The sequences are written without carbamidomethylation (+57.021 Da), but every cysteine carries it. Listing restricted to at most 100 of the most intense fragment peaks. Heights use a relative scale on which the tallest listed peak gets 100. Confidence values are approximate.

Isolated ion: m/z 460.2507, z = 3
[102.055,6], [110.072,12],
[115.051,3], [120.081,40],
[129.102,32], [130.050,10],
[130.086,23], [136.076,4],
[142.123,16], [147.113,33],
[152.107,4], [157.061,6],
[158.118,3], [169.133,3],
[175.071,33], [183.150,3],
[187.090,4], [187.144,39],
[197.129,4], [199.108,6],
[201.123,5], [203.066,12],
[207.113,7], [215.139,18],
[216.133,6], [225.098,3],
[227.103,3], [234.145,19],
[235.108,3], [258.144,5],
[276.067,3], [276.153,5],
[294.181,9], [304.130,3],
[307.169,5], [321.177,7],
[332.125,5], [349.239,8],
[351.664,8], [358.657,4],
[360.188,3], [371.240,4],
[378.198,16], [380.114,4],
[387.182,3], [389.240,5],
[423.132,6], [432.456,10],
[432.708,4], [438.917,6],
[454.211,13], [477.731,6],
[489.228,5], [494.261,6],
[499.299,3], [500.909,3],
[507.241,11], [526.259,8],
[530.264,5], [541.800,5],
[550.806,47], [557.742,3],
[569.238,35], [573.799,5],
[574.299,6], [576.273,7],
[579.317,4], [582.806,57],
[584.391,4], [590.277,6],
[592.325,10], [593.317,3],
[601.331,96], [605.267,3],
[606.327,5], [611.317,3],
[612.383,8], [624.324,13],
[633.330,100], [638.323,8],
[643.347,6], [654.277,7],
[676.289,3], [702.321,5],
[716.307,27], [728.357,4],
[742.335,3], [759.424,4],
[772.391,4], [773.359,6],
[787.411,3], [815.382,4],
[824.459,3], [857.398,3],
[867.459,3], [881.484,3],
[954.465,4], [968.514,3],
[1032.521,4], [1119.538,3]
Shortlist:
1. ITLRQLM(ox)EGSSK	99%
Chemical formula: C57H103N17O20S
Theoretical neutral mass: 1377.7286 Da
Mass error: +1.2 ppm
Explained intensity: 56%
Measured neutral mass: 1377.730 Da
Order not fixed by the main ion series: R4-Q5
Peak annotations: {"immonium E": 102.06, "y1-H2O": 129.10, "y1-NH3": 130.09, "y1": 147.11, "a2": 187.14, "b2-H2O": 197.13, "b2": 215.14, "y2-H2O": 216.13, "y2": 234.15, "y3": 321.18, "y4-H2O": 360.19, "int TLR": 371.24, "y4": 378.20, "parent-CH4SO+++": 438.92, "y5-H2O": 489.23, "y9-CH4SO++": 494.26, "int TLRQ": 499.30, "y5": 507.24, "y9++": 526.26, "y10-CH4SO++": 550.81, "y10-H2O++": 573.80, "y10-NH3++": 574.30, "y10++": 582.81, "a5": 584.39, "y6-CH4SO": 590.28, "y11-CH4SO++": 601.33, "b5": 612.38, "y11-H2O++": 624.32, "y11++": 633.33, "y6": 654.28}

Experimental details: organism=Homo sapiens. The sample: method: Q Exactive, LC-MS/MS. Digestion protease: trypsin. These are HCD spectra.